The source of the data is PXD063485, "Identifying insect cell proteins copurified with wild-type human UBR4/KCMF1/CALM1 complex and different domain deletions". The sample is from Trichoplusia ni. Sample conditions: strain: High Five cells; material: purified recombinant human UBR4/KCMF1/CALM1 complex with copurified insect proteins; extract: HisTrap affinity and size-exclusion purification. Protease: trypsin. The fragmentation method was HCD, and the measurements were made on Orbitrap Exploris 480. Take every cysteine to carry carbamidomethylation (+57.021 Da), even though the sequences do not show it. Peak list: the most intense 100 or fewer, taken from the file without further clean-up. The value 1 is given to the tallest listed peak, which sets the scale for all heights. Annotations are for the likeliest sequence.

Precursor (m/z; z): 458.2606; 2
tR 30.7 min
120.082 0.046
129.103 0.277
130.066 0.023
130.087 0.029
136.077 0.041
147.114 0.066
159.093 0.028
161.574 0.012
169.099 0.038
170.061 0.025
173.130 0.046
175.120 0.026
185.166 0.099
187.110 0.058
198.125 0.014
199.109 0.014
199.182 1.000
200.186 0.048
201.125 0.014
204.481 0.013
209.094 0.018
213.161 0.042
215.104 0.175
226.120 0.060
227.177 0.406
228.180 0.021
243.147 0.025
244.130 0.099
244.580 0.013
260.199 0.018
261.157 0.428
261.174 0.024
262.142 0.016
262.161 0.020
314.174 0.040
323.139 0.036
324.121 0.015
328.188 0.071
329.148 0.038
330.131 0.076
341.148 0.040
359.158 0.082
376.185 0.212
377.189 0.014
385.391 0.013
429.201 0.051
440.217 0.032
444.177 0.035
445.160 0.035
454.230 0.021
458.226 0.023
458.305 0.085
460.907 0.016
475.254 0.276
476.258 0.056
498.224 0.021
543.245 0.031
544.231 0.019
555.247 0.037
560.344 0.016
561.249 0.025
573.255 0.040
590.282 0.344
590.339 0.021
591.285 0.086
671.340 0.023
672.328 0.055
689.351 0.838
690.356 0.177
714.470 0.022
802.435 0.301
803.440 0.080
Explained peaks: {"199.182": "a2+", "689.351": "y6+", "261.157": "y2+", "227.177": "b2+", "590.282": "y5+", "802.435": "y7+", "129.103": "y1-H2O+", "475.254": "y4+", "376.185": "y3+", "690.356": "y6+ iso1", "215.104": "VD internal", "185.166": "LV-CO internal", "244.130": "y2-NH3+", "591.285": "y5+ iso1", "359.158": "y3-NH3+", "803.440": "y7+ iso1", "330.131": "DVD internal", "328.188": "LVD internal", "147.114": "y1+", "187.110": "VD-CO internal", "476.258": "y4+ iso1", "672.328": "y6-NH3+", "429.201": "VDVD internal", "200.186": "a2+ iso1", "213.161": "LV internal", "314.174": "VDV internal", "573.255": "y5-NH3+", "329.148": "VDN internal", "444.177": "DVDN internal", "130.087": "y1-NH3+", "243.147": "y2-H2O+", "671.340": "y6-H2O+", "228.180": "b2+ iso1", "262.161": "y2+ iso1", "377.189": "y3+ iso1"}
Best hit: ILVDVDNK
Estimated confidence: 0.99
Modified residues: none
Chemical formula: C40H70N10O14
Monoisotopic mass: 914.5073 Da
From protein: Small ribosomal subunit protein mS25 (LOC113495217, A0A7E5VNA6)
Position in protein: 87-94
Taxon: Trichoplusia ni
Residues the ladder does not order: none